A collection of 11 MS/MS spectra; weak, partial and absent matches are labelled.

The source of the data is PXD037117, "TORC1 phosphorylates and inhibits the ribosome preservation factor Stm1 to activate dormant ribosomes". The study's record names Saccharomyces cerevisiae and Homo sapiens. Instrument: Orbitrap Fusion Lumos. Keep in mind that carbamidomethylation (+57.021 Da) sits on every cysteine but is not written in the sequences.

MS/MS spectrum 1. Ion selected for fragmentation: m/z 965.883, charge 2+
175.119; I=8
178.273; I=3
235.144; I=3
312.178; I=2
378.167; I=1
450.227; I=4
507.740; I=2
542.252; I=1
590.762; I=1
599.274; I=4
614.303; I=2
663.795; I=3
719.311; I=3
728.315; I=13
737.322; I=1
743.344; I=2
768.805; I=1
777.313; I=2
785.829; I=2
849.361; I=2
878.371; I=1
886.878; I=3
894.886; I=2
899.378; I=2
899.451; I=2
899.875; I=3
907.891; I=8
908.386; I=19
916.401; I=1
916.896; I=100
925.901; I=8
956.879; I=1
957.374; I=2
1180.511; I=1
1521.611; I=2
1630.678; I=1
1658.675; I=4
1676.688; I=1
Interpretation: no peptide assigned

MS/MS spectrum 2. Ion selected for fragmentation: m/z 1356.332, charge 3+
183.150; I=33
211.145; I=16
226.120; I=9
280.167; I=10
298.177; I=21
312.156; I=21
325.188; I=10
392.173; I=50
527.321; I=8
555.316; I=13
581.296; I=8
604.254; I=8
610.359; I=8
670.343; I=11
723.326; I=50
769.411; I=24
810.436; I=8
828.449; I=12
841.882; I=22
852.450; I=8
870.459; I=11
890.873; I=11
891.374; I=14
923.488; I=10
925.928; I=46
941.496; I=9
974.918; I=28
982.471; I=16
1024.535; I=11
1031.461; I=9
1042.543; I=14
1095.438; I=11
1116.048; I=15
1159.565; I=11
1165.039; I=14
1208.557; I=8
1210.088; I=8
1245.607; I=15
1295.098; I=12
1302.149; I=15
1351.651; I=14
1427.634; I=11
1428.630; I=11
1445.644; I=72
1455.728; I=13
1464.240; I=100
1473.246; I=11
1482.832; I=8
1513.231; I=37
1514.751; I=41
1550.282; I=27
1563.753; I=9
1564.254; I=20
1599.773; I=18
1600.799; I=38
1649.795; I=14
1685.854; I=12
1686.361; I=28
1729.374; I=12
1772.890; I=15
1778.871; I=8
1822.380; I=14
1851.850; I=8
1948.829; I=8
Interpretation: VDPISSGLTATPQVLATSPAVLPAPAS(ph)PPRPFSCPDCGR, probability 0.99
PTMs: phosphorylation on S27; Monoisotopic mass: 4065.9693 Da
Fragment matches:
int PI-CO: 183.15
int PI: 211.15
int PQ: 226.12
int PIS-H2O: 280.17
int PIS: 298.18
b(3)+: 312.16
int PQV: 325.19
y(3)+: 392.17
int PISSGL: 555.32
b(6)-H2O+: 581.30
y(5)+: 604.25
int PQVLAT: 610.36
y(12)++: 723.33
b(8)+: 769.41
y(15)-H3PO4++: 841.88
b(9)-H2O+: 852.45
b(9)+: 870.46
y(15)++: 890.87
y(15)++ isotope: 891.37
b(10)-H2O+: 923.49
y(17)-H3PO4++: 925.93
b(10)+: 941.50
y(17)++: 974.92
y(18)-H3PO4++: 982.47
b(11)-H2O+: 1024.54
y(18)++: 1031.46
b(11)+: 1042.54
y(9)+: 1095.44
y(21)-H3PO4++: 1116.05
y(22)-H3PO4++: 1159.57
y(21)++: 1165.04
y(22)++: 1208.56
y(23)-H3PO4++: 1210.09
y(24)-H3PO4++: 1245.61
y(25)-H3PO4++: 1302.15
y(12)-H2O+: 1427.63
y(12)-NH3+: 1428.63
y(12)+: 1445.64
y(28)-H3PO4++: 1464.24
y(28)++: 1513.23
y(30)-H3PO4++: 1550.28
y(29)++: 1563.75
y(29)++ isotope: 1564.25
y(31)-H3PO4++: 1600.80
y(31)++: 1649.80
y(33)-H3PO4++: 1685.85
y(33)-H3PO4++ isotope: 1686.36
y(34)-H3PO4++: 1729.37
y(35)-H3PO4++: 1772.89
y(17)+: 1948.83

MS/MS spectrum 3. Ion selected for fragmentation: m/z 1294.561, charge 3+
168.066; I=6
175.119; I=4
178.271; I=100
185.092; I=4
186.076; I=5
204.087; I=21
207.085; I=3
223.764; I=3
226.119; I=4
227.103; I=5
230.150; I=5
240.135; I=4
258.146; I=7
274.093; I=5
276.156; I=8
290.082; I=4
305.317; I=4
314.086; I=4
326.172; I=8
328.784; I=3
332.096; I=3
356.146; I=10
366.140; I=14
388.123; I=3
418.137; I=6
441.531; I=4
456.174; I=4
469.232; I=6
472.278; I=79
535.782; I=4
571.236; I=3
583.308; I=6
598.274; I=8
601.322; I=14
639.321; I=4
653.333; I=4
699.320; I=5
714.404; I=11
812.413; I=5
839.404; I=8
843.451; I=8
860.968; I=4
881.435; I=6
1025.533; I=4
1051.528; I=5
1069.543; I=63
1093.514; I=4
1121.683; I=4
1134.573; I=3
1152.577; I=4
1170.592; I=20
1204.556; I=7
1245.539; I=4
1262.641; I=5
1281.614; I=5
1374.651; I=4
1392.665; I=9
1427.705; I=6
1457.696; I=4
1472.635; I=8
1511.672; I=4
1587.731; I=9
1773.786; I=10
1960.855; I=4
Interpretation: not identified

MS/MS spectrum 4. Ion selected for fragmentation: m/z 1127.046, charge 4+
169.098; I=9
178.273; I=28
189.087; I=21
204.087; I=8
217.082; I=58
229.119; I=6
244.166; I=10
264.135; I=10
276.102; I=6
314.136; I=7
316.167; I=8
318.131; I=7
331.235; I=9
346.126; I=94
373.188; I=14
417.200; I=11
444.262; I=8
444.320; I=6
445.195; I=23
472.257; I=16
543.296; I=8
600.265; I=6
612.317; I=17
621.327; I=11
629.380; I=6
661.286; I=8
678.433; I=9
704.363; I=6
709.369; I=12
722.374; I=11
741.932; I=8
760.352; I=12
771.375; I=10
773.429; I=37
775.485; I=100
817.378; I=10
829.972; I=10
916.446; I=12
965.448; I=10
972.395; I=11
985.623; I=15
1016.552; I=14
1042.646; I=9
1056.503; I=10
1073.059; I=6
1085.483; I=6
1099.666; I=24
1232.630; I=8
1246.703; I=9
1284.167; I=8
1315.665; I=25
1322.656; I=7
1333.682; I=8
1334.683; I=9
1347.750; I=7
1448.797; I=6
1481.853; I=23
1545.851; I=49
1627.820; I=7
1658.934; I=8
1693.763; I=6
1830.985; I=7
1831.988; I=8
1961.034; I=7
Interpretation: SEEVPAFGVAS(ph)PPPLTDTPDTTANAEGDLPTTM(ox)GGPLPPHLALK, probability 0.95
PTMs: phosphorylation on S11 and oxidation on M33; Monoisotopic mass: 4504.1397 Da
Fragment matches:
int PA: 169.10
a(2)+: 189.09
b(2)+: 217.08
int EV: 229.12
int DTP: 314.14
int PAF: 316.17
a(3)+: 318.13
y(3)+: 331.24
b(3)+: 346.13
int PAFG: 373.19
a(4)+: 417.20
y(4)+: 444.32
b(4)+: 445.20
int PAFGV: 472.26
int PAFGVA: 543.30
int PDTTAN: 600.27
int PPPLTD: 621.33
int PPHLAL: 629.38
y(6)+: 678.43
b(7)+: 760.35
y(15)++: 773.43
y(7)+: 775.49
b(8)+: 817.38
y(16)++: 829.97
b(9)+: 916.45
y(9)+: 985.62
y(10)+: 1042.65
b(11)-H3PO4+: 1056.50
y(21)++: 1073.06
y(11)+: 1099.67
y(12)+: 1246.70
y(26)++: 1315.67
y(13)+: 1347.75
y(14)+: 1448.80
y(15)-CH4SO+: 1481.85
y(15)+: 1545.85
y(32)++: 1627.82
y(16)+: 1658.93
y(18)+: 1830.99
y(18)+ isotope: 1831.99

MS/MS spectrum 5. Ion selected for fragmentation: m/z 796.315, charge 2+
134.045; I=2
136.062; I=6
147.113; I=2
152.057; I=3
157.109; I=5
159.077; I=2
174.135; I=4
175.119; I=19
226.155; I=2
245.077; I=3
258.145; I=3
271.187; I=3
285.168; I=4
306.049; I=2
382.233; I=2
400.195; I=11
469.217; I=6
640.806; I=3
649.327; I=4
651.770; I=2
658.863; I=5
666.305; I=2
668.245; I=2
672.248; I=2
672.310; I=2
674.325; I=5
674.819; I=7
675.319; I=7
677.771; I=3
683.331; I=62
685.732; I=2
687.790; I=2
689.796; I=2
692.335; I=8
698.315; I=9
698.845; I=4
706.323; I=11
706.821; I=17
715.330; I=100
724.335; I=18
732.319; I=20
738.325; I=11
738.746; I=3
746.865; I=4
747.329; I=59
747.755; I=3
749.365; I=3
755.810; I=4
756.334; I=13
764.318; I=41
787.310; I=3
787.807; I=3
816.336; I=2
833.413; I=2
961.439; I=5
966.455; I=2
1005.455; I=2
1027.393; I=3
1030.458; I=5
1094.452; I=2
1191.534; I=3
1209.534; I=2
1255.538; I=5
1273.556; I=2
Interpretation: RQDS(ph)M(ox)EALQM(ox)DR, probability 0.99
PTMs: phosphorylation on S4, oxidation on M5 and oxidation on M10; Monoisotopic mass: 1590.6168 Da
Fragment matches:
y(1)-H2O+: 157.11
y(1)+: 175.12
b(2)+: 285.17
b(3)+: 400.20
b(4)-H3PO4+: 469.22
precursor-H3PO4++: 747.33
y(6)+: 749.37
precursor-CH4SO++: 764.32
precursor-H2O++: 787.31
precursor-NH3++: 787.81
b(7)-H3PO4+: 816.34
y(8)-CH4SO+: 961.44
b(8)+: 1027.39
y(9)-H3PO4+: 1094.45

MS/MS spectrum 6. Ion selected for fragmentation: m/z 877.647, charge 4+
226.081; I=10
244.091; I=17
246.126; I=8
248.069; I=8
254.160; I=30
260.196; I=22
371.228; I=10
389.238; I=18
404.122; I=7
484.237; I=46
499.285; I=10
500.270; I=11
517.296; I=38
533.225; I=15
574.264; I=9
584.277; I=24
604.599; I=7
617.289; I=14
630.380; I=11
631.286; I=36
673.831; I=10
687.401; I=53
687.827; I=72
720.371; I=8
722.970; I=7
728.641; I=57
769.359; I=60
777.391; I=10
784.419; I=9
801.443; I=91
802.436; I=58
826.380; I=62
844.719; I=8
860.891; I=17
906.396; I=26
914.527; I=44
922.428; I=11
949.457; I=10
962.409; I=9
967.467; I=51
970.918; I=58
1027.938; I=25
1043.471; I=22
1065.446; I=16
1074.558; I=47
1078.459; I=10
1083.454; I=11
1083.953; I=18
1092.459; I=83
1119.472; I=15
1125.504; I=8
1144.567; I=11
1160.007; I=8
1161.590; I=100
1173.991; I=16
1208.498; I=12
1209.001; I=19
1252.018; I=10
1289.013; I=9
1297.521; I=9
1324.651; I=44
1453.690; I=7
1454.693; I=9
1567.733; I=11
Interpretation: RPSQDGRS(ph)TPVLYNCENEYSCINGIQELK, probability 0.45; or RPSQDGRST(ph)PVLYNCENEYSCINGIQELK, probability 0.35; or RPS(ph)QDGRSTPVLYNCENEYSCINGIQELK, probability 0.15
Fragment matches (best match):
int QD: 244.09
int SC: 248.07
b(2)+: 254.16
y(2)+: 260.20
y(3)-H2O+: 371.23
y(3)+: 389.24
int NCE: 404.12
b(9)-H3PO4++: 484.24
y(4)-H2O+: 499.29
y(4)-NH3+: 500.27
y(4)+: 517.30
b(9)++: 533.23
b(5)+: 584.28
b(15)+++: 604.60
y(5)+: 630.38
b(11)++: 631.29
y(6)+: 687.40
b(12)++: 687.83
b(13)-H3PO4++: 720.37
b(18)+++: 728.64
b(13)++: 769.36
b(14)-H3PO4++: 777.39
y(7)-NH3+: 784.42
y(7)+: 801.44
y(7)+ isotope: 802.44
b(14)++: 826.38
b(15)++: 906.40
y(8)+: 914.53
b(16)-NH3++: 962.41
b(9)-H3PO4+: 967.47
b(16)++: 970.92
b(17)++: 1027.94
b(18)-H3PO4++: 1043.47
b(9)+: 1065.45
y(9)+: 1074.56
b(27)+++: 1083.45
b(18)-NH3++: 1083.95
b(18)++: 1092.46
y(10)-NH3+: 1144.57
y(10)+: 1161.59
b(19)++: 1173.99
b(20)-H2O++: 1208.50
b(20)-NH3++: 1209.00
b(21)-NH3++: 1289.01
b(21)++: 1297.52
y(11)+: 1324.65
y(12)+: 1453.69
y(12)+ isotope: 1454.69
y(13)+: 1567.73

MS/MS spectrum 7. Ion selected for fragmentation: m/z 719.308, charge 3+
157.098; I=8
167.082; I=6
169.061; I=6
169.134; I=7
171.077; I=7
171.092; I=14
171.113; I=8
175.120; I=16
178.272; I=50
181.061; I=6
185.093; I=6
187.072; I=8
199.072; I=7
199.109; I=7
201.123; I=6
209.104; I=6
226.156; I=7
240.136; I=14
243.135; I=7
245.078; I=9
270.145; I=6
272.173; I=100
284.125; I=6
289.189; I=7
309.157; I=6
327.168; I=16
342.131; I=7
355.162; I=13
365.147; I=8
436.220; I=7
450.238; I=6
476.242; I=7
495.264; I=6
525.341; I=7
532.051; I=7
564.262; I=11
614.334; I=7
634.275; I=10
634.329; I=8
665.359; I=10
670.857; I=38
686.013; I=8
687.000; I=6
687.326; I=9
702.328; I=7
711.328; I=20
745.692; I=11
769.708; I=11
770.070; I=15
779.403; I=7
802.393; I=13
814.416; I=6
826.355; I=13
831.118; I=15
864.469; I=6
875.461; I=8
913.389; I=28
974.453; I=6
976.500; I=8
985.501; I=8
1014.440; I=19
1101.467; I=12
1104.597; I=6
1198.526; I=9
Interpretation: LTKS(ph)LPAS(ph)PSTSDFCQTR, probability 0.85; or LT(ph)KSLPAS(ph)PSTSDFCQTR, probability 0.15
PTMs: phosphorylation on S4 and phosphorylation on S8; Monoisotopic mass: 2154.9058 Da
Fragment matches (best match):
y(1)+: 175.12
b(5)-H3PO4+: 525.34
y(4)+: 564.26
y(11)-H3PO4++: 634.28
y(5)+: 711.33
y(6)+: 826.36
y(7)+: 913.39
y(8)+: 1014.44
y(9)+: 1101.47
y(10)+: 1198.53

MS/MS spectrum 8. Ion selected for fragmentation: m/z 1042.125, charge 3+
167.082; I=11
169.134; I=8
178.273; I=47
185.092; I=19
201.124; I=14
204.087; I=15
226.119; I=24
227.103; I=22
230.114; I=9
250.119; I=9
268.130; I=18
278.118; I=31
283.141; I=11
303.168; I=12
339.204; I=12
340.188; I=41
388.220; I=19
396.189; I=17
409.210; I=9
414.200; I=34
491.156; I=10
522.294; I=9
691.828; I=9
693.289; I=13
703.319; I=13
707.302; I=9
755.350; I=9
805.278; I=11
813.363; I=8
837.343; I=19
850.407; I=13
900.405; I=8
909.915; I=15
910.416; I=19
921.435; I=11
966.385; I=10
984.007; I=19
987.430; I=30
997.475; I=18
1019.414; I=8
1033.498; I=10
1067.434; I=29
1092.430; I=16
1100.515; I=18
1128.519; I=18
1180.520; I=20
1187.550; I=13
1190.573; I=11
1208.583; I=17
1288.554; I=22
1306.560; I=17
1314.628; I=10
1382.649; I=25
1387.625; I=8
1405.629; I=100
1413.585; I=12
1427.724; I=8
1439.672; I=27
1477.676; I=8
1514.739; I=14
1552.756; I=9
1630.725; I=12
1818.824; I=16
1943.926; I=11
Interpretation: no peptide assigned

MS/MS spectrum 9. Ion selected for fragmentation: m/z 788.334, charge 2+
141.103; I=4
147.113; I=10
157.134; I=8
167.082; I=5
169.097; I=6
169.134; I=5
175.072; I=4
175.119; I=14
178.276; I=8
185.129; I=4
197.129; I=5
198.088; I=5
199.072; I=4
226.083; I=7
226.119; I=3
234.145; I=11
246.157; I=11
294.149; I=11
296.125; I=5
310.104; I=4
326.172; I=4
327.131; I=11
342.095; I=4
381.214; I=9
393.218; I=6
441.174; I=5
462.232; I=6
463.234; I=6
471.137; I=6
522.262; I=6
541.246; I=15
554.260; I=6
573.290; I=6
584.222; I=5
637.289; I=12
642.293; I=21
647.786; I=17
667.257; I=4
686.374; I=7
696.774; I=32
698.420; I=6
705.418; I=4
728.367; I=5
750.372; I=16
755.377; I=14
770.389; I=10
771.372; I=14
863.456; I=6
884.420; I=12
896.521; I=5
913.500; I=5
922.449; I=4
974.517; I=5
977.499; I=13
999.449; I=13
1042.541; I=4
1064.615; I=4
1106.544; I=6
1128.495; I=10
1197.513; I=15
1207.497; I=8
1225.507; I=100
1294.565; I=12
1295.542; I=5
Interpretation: not identified

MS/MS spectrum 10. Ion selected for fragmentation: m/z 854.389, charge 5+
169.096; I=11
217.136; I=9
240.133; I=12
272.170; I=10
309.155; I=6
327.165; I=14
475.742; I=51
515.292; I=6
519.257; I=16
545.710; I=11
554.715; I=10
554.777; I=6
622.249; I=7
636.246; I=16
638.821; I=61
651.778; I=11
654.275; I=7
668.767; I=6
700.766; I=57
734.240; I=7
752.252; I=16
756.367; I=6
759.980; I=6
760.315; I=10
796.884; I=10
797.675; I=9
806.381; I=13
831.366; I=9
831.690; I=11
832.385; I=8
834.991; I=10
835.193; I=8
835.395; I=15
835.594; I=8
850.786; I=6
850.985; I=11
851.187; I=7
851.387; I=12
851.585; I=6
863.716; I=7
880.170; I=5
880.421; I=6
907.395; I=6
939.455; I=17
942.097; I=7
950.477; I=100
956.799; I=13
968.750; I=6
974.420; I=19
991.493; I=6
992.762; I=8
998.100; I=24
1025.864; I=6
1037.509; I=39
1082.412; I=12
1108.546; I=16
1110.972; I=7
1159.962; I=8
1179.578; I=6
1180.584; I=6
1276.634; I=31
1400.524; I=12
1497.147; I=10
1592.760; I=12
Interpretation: no reliable match

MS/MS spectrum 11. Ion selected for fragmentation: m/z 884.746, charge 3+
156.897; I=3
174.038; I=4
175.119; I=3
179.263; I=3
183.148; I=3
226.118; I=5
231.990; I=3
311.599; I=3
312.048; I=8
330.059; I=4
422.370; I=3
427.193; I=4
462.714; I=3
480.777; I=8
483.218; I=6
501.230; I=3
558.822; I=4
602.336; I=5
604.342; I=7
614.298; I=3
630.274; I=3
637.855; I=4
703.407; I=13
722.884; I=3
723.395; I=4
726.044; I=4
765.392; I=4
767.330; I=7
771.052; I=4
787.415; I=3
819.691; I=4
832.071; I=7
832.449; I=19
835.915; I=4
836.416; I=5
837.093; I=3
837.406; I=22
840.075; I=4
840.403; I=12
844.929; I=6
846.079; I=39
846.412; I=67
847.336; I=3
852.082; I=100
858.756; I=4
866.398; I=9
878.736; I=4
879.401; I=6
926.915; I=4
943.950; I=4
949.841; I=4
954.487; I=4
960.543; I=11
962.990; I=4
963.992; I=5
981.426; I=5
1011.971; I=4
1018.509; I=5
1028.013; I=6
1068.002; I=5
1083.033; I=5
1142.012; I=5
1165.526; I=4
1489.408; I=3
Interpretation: (ac)-SNKEEHVDETS(ph)ASGVKEVSSIAAR, probability 0.65; or (ac)-SNKEEHVDET(ph)SASGVKEVSSIAAR, probability 0.30
Fragment matches (best match):
y(1)+: 175.12
y(9)++: 480.78
b(4)-H2O+: 483.22
b(4)+: 501.23
y(11)++: 558.82
y(12)++: 602.34
y(6)+: 604.34
b(5)+: 630.27
y(13)++: 637.86
y(7)+: 703.41
y(15)-H3PO4++: 722.88
y(15)-H3PO4++ isotope: 723.40
b(6)+: 767.33
y(16)-H3PO4++: 787.42
y(8)+: 832.45
y(17)-H3PO4++: 844.93
precursor-H3PO4+++: 852.08
b(7)+: 866.40
precursor-H2O+++: 878.74
y(9)+: 960.54
y(19)-H3PO4++: 962.99
b(8)+: 981.43
y(19)++: 1011.97